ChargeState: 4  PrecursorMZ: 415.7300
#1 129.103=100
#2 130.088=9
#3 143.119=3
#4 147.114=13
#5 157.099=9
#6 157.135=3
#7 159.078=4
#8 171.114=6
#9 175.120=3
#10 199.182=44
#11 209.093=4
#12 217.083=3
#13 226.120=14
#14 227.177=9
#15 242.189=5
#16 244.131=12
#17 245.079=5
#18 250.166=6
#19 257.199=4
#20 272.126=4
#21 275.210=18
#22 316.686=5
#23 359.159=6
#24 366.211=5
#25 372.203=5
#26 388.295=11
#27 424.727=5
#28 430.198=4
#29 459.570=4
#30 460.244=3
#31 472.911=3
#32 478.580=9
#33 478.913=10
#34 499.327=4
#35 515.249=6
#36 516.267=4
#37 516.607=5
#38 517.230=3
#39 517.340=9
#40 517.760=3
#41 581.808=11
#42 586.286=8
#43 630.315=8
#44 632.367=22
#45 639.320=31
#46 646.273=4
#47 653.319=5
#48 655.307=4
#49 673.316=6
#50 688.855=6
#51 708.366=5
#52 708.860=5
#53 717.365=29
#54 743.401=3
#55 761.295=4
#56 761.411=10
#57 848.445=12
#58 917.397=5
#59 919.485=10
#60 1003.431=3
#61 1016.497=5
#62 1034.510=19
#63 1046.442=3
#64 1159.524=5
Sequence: ILGVSRDASDEELKK
ID confidence: 0.80
Alternatives: ILGVSRDASEDELKK [0.10]
Two adjacent residues could be the other way round.
Interpreted peaks, taking the likeliest candidate: 147.114 y1, 275.210 y2, 388.295 y3, 517.340 y4, 761.411 y6, 848.445 y7, 424.727 y7++, 919.485 y8, 460.244 y8++, 1034.510 y9, 517.760 y9++, 639.320 y11++, 688.855 y12++, 459.570 y12+++, 717.365 y13++, 478.580 y13+++, 516.267 y14+++, 227.177 b2, 129.103 y1-H2O, 130.088 y1-NH3, 257.199 y2-H2O, 499.327 y4-H2O, 250.166 y4-H2O++, 743.401 y6-H2O, 372.203 y6-H2O++, 1016.497 y9-H2O, 630.315 y11-H2O++, 708.366 y13-H2O++, 708.860 y13-NH3++, 199.182 a2, 143.119 internal LG-CO, 157.099 internal GV, 159.078 internal AS, 171.114 internal LG, 217.083 internal DE-CO, 226.120 internal GVS-H2O, 242.189 internal LK, 244.131 internal GVS, 245.079 internal DE, 478.913 y13+++ M+1

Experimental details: The sample material stems from Homo sapiens. Frag. method: HCD.